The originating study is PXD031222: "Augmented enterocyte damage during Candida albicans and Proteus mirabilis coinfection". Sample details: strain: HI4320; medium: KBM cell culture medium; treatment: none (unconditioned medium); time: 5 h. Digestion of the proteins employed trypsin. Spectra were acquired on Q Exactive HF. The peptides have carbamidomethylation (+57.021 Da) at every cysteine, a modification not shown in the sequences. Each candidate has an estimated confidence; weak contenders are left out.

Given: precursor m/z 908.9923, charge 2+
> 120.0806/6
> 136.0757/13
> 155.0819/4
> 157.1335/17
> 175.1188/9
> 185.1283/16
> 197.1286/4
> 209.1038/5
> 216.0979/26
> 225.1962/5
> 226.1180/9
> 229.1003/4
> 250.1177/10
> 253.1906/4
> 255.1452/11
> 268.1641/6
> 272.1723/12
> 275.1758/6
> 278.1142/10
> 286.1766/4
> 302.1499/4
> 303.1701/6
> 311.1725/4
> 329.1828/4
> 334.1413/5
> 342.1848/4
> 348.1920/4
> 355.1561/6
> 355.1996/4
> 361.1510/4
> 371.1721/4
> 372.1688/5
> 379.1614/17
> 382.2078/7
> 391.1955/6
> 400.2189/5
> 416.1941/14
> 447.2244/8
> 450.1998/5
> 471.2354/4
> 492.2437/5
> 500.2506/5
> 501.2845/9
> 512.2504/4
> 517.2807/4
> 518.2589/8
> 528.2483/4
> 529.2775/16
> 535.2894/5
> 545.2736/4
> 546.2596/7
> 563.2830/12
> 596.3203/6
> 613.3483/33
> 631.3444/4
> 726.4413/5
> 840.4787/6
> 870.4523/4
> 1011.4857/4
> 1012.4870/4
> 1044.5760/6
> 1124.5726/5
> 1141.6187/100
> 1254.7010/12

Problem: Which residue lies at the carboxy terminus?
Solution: Arginine [R].

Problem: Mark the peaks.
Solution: {"175.1188": "y1", "272.1723": "y2", "613.3483": "y5", "726.4413": "y6", "840.4787": "y7", "1044.5760": "y9", "1141.6187": "y10", "1254.7010": "y11", "185.1283": "b2", "286.1766": "b3", "400.2189": "b4", "563.2830": "b5", "255.1452": "y2-NH3", "596.3203": "y5-NH3", "268.1641": "b3-H2O", "382.2078": "b4-H2O", "545.2736": "b5-H2O", "546.2596": "b5-NH3", "157.1335": "a2", "535.2894": "a5", "155.0819": "PG internal", "216.0979": "TN internal", "229.1003": "PM internal", "250.1177": "NY-CO internal", "278.1142": "NY internal", "302.1499": "PGF internal", "311.1725": "LTN-H2O internal", "329.1828": "LTN internal", "342.1848": "IPM internal", "361.1510": "TNY-H2O internal", "379.1614": "TNY internal", "391.1955": "NYL internal", "416.1941": "PGFN internal", "492.2437": "LTNY internal", "529.2775": "PGFNI internal", "120.0806": "imm(F)", "136.0757": "imm(Y)"}

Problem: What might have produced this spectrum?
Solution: {"ALTNYLPGFNIPMLPR": "confident, 99%"}

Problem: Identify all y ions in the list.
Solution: y1, y2, y5, y6, y7, y9, y10 and y11.